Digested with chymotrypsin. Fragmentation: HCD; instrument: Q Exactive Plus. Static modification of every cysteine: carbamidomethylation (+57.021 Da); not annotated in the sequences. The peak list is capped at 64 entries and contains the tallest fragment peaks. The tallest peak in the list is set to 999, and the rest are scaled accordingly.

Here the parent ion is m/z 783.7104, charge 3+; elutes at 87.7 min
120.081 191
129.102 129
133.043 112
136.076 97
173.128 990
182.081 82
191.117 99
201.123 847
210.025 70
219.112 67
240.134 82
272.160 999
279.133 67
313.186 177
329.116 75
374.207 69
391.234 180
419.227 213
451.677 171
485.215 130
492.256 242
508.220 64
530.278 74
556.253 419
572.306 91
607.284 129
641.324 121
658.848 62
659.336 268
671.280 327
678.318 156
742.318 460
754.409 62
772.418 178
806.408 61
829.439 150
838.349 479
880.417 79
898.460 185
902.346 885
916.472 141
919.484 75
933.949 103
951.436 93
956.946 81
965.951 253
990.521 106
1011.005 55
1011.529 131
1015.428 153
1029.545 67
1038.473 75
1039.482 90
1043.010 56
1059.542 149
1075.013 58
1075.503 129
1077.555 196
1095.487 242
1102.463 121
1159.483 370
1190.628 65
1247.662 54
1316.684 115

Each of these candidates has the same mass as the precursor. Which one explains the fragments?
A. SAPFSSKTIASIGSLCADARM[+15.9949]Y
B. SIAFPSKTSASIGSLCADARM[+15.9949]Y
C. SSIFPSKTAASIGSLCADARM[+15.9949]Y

Result: B, SIAFPSKTSASIGSLCADARM[+15.9949]Y. Matching b and y ions: 19 for A, 24 for B and 19 for C.

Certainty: 99%
Fragment assignments: 182.08 is y(1), 329.12 is y(2), 485.22 is y(3), 556.25 is y(4), 671.28 is y(5), 742.32 is y(6), 902.35 is y(7), 451.68 is y(7)(2+), 1015.43 is y(8), 508.22 is y(8)(2+), 1102.46 is y(9), 1159.48 is y(10), 965.95 is y(18)(2+), 1039.48 is y(19)(2+), 1075.01 is y(20)(2+), 201.12 is b(2), 272.16 is b(3), 419.23 is b(4), 919.48 is b(9), 990.52 is b(10), 1077.56 is b(11), 1190.63 is b(12), 1247.66 is b(13), 1011.01 is b(20)(2+), 492.26 is y(4)-CH4SO, 607.28 is y(5)-CH4SO, 678.32 is y(6)-CH4SO, 838.35 is y(7)-CH4SO, 951.44 is y(8)-CH4SO, 1095.49 is y(10)-CH4SO, 933.95 is y(18)-CH4SO(2+), 956.95 is y(18)-H2O(2+), 1043.01 is y(20)-CH4SO(2+), 1059.54 is b(11)-H2O, 530.28 is b(11)-H2O(2+), 1316.68 is b(14)-H2O, 658.85 is b(14)-H2O(2+), 659.34 is b(14)-NH3(2+), 173.13 is a(2), 391.23 is a(4), 191.12 is AF-CO internal, 219.11 is AF internal, 313.19 is PSK internal, 572.31 is PSKTSA internal, 120.08 is immonium F, 133.04 is immonium C(cam), 136.08 is immonium Y